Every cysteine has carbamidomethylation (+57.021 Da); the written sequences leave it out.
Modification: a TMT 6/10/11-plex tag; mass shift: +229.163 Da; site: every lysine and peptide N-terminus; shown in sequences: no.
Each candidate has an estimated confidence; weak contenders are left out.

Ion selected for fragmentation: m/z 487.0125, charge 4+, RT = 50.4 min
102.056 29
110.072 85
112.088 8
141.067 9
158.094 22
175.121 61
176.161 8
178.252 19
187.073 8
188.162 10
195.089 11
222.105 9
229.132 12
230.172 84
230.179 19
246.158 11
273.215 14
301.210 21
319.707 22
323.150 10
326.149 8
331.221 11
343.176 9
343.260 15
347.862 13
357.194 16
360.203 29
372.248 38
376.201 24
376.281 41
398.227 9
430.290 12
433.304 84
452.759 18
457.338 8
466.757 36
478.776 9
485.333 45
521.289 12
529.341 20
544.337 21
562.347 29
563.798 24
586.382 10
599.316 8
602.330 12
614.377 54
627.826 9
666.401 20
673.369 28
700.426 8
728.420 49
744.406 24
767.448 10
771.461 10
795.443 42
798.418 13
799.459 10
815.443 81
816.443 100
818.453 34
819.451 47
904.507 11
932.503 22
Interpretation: IWHEHHGAGEEGK (firm)
Modified residues: only the fixed ones
Elemental formula: C81[13C]8H131N23[15N]2O24
Monoisotopic mass: 1944.0008 Da
Precursor mass error: +10.3 ppm
Intensity explained: 43%
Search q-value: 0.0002
Observed mass: 1944.021 Da
Residues the ladder does not order: none
Fragment ions: 102.056 -> E immonium, 110.072 -> H immonium, 230.172 -> cleaved tag, 323.150 -> int HGAG, 343.260 -> b1, 357.194 -> b6+++, 376.201 -> b7+++, 376.281 -> y1, 398.227 -> b4++, 433.304 -> y2, 466.757 -> b5++, 529.341 -> b2, 544.337 -> y3-H2O, 562.347 -> y3, 563.798 -> b7++, 599.316 -> b8++, 627.826 -> b9++, 666.401 -> b3, 767.448 -> a4, 795.443 -> b4, 819.451 -> y6, 904.507 -> a5, 932.503 -> b5
Likely co-fragmented peptide: AALENAR (2+), giving 175.121 -> y1, 246.158 -> y2, 360.203 -> y3, 372.248 -> b2, 485.333 -> b3, 602.330 -> y5, 614.377 -> b4, 673.369 -> y6, 728.420 -> b5, 799.459 -> b6

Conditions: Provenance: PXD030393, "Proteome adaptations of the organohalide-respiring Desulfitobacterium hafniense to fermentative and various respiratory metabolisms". Sampled organism(s): Desulfitobacterium hafniense DCB-2. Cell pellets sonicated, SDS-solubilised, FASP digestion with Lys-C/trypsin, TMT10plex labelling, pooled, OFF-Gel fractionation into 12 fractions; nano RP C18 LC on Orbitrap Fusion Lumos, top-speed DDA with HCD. The sample: strain: DCB-2; material: cells; extract: OFF-Gel peptide fraction; fraction: 07. The digesting enzyme was trypsin. Fragmentation was carried out by HCD, with Orbitrap Fusion Lumos as the instrument.